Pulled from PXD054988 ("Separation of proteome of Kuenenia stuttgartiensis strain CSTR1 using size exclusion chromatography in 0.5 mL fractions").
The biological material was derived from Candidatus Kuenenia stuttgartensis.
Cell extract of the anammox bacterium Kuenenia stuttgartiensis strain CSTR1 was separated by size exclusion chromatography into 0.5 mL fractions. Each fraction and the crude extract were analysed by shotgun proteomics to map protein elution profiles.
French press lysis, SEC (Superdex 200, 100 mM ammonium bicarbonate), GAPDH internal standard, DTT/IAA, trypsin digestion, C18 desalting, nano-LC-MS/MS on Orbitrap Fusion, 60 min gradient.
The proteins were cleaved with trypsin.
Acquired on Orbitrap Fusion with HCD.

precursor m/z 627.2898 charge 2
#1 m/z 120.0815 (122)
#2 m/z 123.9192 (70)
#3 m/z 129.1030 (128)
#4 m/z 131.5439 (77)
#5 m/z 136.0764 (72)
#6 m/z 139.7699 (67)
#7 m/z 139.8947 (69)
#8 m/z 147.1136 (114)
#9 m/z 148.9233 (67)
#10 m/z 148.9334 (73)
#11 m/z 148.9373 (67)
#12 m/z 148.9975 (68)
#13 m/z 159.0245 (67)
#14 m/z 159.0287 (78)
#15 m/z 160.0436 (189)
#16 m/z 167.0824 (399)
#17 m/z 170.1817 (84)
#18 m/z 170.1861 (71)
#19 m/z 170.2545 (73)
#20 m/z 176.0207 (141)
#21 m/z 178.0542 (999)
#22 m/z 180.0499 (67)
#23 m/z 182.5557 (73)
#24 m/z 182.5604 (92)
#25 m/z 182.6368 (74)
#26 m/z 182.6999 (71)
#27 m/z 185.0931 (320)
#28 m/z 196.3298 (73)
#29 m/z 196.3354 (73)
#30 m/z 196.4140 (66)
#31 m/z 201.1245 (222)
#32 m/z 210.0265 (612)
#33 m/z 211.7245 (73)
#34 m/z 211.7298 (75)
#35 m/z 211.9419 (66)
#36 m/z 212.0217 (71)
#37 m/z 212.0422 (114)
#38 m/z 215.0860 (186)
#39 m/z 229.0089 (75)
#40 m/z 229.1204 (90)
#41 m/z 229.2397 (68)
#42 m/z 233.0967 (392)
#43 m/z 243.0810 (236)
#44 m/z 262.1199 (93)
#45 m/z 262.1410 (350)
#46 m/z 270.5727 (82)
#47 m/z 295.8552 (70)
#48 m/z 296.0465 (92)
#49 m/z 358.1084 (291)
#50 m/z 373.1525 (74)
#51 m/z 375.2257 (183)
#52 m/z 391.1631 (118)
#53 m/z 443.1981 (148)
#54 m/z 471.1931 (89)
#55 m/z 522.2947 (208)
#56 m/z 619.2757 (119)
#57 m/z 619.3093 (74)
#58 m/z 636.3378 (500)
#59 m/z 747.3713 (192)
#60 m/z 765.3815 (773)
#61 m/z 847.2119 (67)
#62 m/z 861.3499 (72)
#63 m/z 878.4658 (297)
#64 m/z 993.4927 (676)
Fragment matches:
147.1136,y1
262.1410,y2
375.2257,y3
522.2947,y4
636.3378,y5
765.3815,y6
878.4658,y7
993.4927,y8
129.1030,y1-18
619.3093,y5-17
747.3713,y6-18
243.0810,b2-18
358.1084,b3-18
471.1931,b4-18
861.3499,b7-18
233.0967,a2
201.1245,internal DL-28
229.1204,internal DL
262.1199,internal NF
373.1525,internal ENF-18
391.1631,internal ENF
120.0815,imm F
Matches:
1) EMDLENFLDK	very strong, 99%
Modifications: none; Chemical formula: C54H84N12O20S; Calculated monoisotopic mass: 1252.5646 Da; Precursor error: +0.4 ppm; Species: Kuenenia stuttgartiensis; Observed mass: 1252.565 Da; Order not fixed by the main ion series: E1-M2